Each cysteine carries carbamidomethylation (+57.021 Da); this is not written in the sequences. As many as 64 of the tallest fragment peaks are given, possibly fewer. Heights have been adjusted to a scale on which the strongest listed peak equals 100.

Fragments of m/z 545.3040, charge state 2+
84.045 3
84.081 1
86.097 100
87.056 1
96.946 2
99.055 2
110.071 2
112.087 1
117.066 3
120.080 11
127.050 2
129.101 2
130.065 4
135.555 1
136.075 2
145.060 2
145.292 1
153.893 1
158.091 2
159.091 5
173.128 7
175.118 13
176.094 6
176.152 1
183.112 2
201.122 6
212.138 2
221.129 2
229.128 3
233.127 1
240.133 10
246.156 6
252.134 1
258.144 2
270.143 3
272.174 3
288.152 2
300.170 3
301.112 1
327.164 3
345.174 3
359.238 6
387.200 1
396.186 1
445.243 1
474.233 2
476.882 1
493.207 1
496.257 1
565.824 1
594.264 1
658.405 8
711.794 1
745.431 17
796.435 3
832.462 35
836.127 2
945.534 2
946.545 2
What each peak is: 86.097 (immonium L/I) | 112.087 (immonium R-NH3) | 117.066 (a2) | 127.050 (b2-H2O) | 145.060 (b2) | 158.091 (y1-NH3) | 159.091 (immonium W) | 173.128 (internal SI-CO) | 175.118 (y1) | 183.112 (internal SI-H2O) | 201.122 (internal SI) | 229.128 (y2-NH3) | 240.133 (b3-H2O) | 246.156 (y2) | 258.144 (b3) | 270.143 (internal SIS-H2O) | 272.174 (internal LW-CO) | 288.152 (internal SIS) | 300.170 (internal LW) | 327.164 (b4-H2O) | 345.174 (b4) | 359.238 (y3) | 387.200 (internal SLW) | 474.233 (internal SSLW) | 658.405 (y5) | 745.431 (y6) | 832.462 (y7)
Interpretation: GSISSLWIAR
Assignment confidence: almost certain, 99%
Modifications: none | Formula: C49H80N14O14 | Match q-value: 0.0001 | Protein match: Putative Sugar nucleotidyltransferase (NITMOv2_0604, A0A0K2G7Y4) | Species: Nitrospira moscoviensis | Neutral mass: 1088.593 Da

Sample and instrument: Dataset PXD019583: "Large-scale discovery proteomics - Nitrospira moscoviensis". organism=Nitrospira moscoviensis. The sample: run type: fraction series; strain: M-1; genome: NZ_CP011801.1; material: cells; medium: NOB mineral salts medium with nitrite; setting: membrane bioreactor, steady state; extract: soluble protein fraction, high pH reversed-phase fractionated; fraction: high pH fraction 7. Protease for the digest: trypsin. Instrument: Q Exactive.